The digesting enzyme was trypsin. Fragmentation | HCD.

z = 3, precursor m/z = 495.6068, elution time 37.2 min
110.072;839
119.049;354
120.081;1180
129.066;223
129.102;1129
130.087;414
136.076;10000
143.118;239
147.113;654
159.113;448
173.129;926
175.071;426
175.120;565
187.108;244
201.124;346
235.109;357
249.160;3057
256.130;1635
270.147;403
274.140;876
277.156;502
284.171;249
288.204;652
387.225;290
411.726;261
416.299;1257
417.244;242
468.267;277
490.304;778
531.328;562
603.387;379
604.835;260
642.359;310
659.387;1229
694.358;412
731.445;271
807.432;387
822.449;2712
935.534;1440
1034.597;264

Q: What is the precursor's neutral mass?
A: 1483.799 Da, the result of (m/z minus 1.00728) times 3.

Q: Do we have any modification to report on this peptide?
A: None.

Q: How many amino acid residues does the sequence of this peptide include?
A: It has 12 residues.

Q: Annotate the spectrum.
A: 147.113 -> y1; 416.299 -> y3; 531.328 -> y4; 659.387 -> y5; 822.449 -> y6; 411.726 -> y6^2+; 935.534 -> y7; 468.267 -> y7^2+; 1034.597 -> y8; 604.835 -> y10^2+; 277.156 -> b2; 129.102 -> y1-H2O; 130.087 -> y1-NH3; 642.359 -> y5-NH3; 249.160 -> a2; 159.113 -> internal SV-CO; 173.129 -> internal LS-CO; 175.071 -> internal SS; 187.108 -> internal SV; 201.124 -> internal LS; 256.130 -> internal SSV-H2O; 274.140 -> internal SSV; 387.225 -> internal LSSV; 136.076 -> Imm-Y

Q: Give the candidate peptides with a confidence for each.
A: YLSSVLYQDLRK
Match probability: 99%

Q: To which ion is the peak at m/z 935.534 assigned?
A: m/z: 935.534 | Ion: y7 | Description: the last 7 residues (LYQDLRK), charge 1+